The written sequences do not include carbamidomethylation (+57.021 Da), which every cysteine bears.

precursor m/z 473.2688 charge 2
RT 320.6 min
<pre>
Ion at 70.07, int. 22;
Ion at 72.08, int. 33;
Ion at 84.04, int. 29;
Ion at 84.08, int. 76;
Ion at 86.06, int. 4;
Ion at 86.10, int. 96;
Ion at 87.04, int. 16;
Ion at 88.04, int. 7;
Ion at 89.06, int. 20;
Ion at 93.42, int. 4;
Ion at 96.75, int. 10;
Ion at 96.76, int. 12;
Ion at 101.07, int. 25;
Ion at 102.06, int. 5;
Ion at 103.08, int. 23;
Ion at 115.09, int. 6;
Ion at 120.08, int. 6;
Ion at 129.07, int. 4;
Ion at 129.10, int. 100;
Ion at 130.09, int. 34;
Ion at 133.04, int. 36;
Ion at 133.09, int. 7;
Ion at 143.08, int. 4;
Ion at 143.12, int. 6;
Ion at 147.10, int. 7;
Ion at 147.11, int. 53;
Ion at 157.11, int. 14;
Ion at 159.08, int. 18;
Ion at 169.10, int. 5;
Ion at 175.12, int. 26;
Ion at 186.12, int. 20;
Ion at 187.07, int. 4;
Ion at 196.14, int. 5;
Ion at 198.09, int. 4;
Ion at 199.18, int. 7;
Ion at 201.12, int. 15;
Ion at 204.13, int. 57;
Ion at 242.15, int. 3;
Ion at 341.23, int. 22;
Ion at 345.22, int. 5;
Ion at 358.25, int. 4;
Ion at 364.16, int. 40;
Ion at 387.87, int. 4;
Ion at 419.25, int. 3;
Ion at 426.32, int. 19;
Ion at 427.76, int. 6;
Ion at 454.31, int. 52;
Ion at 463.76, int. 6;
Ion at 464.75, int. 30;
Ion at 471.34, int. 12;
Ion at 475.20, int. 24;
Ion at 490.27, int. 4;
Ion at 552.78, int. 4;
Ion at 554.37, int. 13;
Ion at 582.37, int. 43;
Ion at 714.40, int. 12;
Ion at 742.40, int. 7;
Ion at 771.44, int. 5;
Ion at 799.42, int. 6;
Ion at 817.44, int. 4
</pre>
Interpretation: RALIQCGK
Probability: 99%
Competing matches: none
PTMs: only the fixed ones | Formula: C39H72N14O11S | Monoisotopic mass: 944.5226 Da | Mass error: +0.5 ppm | Intensity explained: 68% | Bonds covered: 5 of 7 | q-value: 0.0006 | From protein: Metallo-beta-lactamase domain-containing protein (TRIADDRAFT_37642, B3RTI2) | Observed mass: 944.523 Da
Peaks accounted for: 84.04 imm(Q-NH3), 84.08 imm(K-NH3), 86.10 imm(L/I), 101.07 imm(Q), 129.10 y(1)-H2O, 130.09 y(1)-NH3, 133.04 imm(C(cam)), 147.11 y(1), 186.12 y(2)-H2O, 204.13 y(2), 242.15 int(IQ), 341.23 b(3), 364.16 y(3), 426.32 a(4), 454.31 b(4), 464.75 precursor-NH3^2, 475.20 y(4)-NH3, 554.37 a(5), 582.37 b(5), 742.40 b(6), 799.42 b(7)

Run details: The sample derives from Trichoplax sp. H2. The peptides come from proteins digested with trypsin. How were the spectra acquired? On Q Exactive, using HCD.